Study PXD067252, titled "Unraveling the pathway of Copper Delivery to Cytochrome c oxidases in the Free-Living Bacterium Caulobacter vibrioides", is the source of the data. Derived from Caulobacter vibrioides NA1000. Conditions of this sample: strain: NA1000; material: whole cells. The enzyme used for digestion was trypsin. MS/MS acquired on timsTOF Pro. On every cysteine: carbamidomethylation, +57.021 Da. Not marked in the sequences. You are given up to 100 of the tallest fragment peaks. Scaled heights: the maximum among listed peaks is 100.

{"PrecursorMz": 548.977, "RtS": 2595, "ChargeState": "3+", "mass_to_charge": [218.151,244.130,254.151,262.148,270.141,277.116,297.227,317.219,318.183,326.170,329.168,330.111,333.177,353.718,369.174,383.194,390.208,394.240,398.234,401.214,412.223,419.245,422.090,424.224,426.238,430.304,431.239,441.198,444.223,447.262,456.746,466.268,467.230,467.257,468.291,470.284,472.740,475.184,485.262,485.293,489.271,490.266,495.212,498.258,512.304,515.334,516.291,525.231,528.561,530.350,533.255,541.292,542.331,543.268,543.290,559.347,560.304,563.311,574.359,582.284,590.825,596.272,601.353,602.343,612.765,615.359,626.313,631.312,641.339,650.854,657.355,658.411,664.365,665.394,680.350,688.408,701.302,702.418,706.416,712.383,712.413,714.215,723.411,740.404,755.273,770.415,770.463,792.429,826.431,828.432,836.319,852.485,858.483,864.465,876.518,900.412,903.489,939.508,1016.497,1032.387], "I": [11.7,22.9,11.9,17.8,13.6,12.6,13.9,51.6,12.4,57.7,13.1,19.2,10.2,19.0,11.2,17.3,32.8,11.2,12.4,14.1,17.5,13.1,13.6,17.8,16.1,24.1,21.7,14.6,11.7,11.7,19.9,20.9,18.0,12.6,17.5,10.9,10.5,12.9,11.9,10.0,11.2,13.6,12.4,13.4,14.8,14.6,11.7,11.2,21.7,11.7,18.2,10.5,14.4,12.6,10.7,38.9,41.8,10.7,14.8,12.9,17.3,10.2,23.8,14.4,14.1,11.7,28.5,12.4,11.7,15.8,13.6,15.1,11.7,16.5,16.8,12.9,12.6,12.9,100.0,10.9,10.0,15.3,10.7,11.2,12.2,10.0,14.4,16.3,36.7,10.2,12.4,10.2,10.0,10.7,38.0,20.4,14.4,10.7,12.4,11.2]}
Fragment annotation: 706.416 y6+ | 326.170 int. PVE | 317.219 y3+ | 559.347 y5+ | 876.518 y8+ | 826.431 b8+ | 430.304 y4+ | 601.353 y11++ | 262.148 b5-H2O++ | 383.194 int. PVEG | 665.394 y12++ | 426.238 b4-H2O+ | 688.408 y6-H2O+ | 318.183 int. GIF | 218.151 y2+ | 489.271 int. FELV | 939.508 b9+ | 541.292 b5+
Putative peptide: SLDKPVEGIFELVAK (confidence 99%)
Share of listed intensity explained: 30%
Backbone bonds with an ion: 10 of 14
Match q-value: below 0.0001
Protein: Cytochrome bd-type quinol oxidase, subunit 1 cydA (cydA, A0A0H3C6B6)
Species: Caulobacter vibrioides